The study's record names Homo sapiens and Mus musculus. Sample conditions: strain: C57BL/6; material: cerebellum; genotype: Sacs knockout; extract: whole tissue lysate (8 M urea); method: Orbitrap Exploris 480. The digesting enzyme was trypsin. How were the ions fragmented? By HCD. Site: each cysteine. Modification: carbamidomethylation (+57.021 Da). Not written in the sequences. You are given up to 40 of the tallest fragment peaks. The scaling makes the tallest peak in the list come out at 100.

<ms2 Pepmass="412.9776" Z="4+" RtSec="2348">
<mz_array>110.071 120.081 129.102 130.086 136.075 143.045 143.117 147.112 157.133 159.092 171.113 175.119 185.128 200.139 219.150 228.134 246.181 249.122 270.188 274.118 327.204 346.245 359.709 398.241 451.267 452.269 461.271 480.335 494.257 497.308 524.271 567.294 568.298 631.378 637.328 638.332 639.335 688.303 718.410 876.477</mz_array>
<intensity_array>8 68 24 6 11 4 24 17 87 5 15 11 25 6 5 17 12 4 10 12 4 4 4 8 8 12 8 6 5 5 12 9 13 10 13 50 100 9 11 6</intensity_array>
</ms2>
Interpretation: AVVQVFEGTSGIDAKK
ID confidence: almost certain
Mods: none; Formula: C73H121N19O24; Theoretical neutral mass: 1647.8832 Da; Error: -1.1 ppm; Explained intensity: 33%; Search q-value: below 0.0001; Measured neutral mass: 1647.881 Da; Order not fixed by the main ion series: A1-V2, V3-Q4, F6-E7, G8-T9, G11-I12, A14-K15
Explained peaks:
  120.081 imm F
  129.102 y1-H2O
  130.086 y1-NH3
  143.117 a2
  147.112 y1
  171.113 b2
  327.204 int VVQ
  346.245 y3
  359.709 y7(2+)
  398.241 b4
  461.271 y4
  494.257 y10-H2O(2+)
  497.308 b5
  631.378 y6
  718.410 y7
  876.477 y9